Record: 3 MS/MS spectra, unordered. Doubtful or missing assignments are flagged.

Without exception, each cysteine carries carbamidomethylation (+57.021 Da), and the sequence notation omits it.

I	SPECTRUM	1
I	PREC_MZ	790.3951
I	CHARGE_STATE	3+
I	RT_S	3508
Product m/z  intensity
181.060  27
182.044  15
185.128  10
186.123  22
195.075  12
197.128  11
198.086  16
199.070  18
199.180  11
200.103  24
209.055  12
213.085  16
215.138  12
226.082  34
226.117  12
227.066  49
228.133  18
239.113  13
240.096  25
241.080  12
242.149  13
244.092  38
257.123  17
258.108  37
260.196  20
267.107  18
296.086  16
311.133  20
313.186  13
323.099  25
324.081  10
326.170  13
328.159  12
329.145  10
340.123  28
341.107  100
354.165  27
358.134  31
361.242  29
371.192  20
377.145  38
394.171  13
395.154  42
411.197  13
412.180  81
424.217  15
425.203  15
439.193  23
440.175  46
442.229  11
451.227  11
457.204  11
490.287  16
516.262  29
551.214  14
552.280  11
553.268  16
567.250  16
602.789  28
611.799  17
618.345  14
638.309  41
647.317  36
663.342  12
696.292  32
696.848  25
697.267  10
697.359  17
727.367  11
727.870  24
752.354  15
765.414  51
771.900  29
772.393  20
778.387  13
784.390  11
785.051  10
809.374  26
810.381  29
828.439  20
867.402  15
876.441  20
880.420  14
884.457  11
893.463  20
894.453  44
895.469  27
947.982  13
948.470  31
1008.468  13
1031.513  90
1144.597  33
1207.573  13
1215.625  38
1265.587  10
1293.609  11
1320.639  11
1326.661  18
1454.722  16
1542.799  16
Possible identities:
1. QDNVQELAQQAIHEFQETLK, near certain, 99%
Theoretical neutral mass: 2368.1659 Da
Intensity explained: 61%
Backbone bonds with an ion: 14 of 19
Neutral mass: 2368.163 Da
Order taken from the database: Q1-D2, Q5-E6, A8-Q10, L19-K20
Matched peaks:
341.107	b3-NH3
1031.513	y8
765.414	y6
227.066	b2-NH3
440.175	b4-NH3
894.453	y7
244.092	b2
1215.625	y10
258.108	QE internal
226.082	b2-H2O
1144.597	y9
696.292	b6-H2O
358.134	b3
948.470	y16-NH3^2
516.262	y8^2
771.900	y13^2
361.242	y3
340.123	b3-H2O
809.374	b7-H2O
240.096	QE-H2O internal
727.870	y12-NH3^2
200.103	AQ internal
439.193	b4-H2O
828.439	y14^2
260.196	y2
371.192	QEL internal
876.441	y7-H2O
267.107	HE internal
228.133	VQ internal
1326.661	y11-NH3
257.123	QQ internal
1542.799	y13
490.287	y4
1454.722	y12-NH3
567.250	b5-H2O
867.402	b15-H2O^2
880.420	b8-H2O
618.345	y5
1008.468	b9-H2O
313.186	LAQ internal
1207.573	b11-H2O
947.982	y16-H2O^2
239.113	HE-CO internal
328.159	AQQ internal
215.138	TL internal
663.342	y11-H2O^2
784.390	precursor-H2O^3
1320.639	b12-H2O
197.128	TL-H2O internal
442.229	QELA internal
884.457	y15-NH3^2
457.204	b4
727.367	y12-H2O^2
451.227	AIHE internal
697.267	b6-NH3
185.128	LA internal
329.145	DNV internal

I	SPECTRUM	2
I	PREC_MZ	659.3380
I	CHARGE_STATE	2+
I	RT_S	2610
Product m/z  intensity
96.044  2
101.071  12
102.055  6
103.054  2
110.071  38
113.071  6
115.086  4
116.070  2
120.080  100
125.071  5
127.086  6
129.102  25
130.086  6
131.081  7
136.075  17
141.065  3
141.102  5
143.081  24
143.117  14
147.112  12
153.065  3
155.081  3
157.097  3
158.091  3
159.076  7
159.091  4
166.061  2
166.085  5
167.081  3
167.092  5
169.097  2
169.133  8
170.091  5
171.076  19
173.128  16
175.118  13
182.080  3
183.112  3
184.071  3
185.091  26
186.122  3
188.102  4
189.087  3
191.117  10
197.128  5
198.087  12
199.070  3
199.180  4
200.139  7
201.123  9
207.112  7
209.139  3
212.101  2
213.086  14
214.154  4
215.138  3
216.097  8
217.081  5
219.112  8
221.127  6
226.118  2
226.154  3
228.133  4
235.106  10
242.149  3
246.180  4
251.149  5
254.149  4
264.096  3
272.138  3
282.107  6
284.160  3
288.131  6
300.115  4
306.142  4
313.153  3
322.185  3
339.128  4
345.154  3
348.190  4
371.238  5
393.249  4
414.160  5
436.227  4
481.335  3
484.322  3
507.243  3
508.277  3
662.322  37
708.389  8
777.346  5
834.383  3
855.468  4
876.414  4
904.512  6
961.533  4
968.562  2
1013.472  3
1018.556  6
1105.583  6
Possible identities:
1. DPSGGPVSLDFVK, near certain, 99%
Theoretical neutral mass: 1316.6612 Da
Intensity explained: 34%
Backbone bonds with an ion: 9 of 12
Neutral mass: 1316.661 Da
Order taken from the database: D1-P2, P6-V7, S8-L9
Matched peaks:
120.080	imm(F)
185.091	a2
129.102	y1-H2O
213.086	b2
147.112	y1
708.389	y6
130.086	y1-NH3
282.107	b3-H2O
1018.556	y10
1105.583	y11
904.512	y8
414.160	b5
300.115	b3
254.149	GPV internal
961.533	y9
339.128	b4-H2O
246.180	y2
393.249	y3
508.277	y4
284.160	PVS internal
212.101	GGP internal

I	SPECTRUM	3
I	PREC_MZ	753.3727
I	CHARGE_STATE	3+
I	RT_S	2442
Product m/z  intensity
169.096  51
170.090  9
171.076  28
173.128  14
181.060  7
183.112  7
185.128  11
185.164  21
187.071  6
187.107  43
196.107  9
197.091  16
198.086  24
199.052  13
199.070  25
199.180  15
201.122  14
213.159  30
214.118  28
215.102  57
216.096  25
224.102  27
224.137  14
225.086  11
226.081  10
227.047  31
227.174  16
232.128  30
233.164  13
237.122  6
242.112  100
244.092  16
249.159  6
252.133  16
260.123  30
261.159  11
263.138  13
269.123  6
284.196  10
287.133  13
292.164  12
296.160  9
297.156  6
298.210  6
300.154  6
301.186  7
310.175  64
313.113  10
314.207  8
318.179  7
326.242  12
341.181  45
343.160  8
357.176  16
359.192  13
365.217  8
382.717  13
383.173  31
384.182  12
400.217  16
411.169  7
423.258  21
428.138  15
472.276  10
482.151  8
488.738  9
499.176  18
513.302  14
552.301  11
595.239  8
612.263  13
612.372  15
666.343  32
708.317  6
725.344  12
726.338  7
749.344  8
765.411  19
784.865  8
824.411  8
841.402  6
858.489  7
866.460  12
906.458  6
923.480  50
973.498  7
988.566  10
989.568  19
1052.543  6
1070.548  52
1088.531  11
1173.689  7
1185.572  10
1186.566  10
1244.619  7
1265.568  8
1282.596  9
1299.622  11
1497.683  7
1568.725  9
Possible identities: unassigned
Neutral mass: 2257.096 Da

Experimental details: The proteins underwent trypsin digestion. Dissociation method: HCD.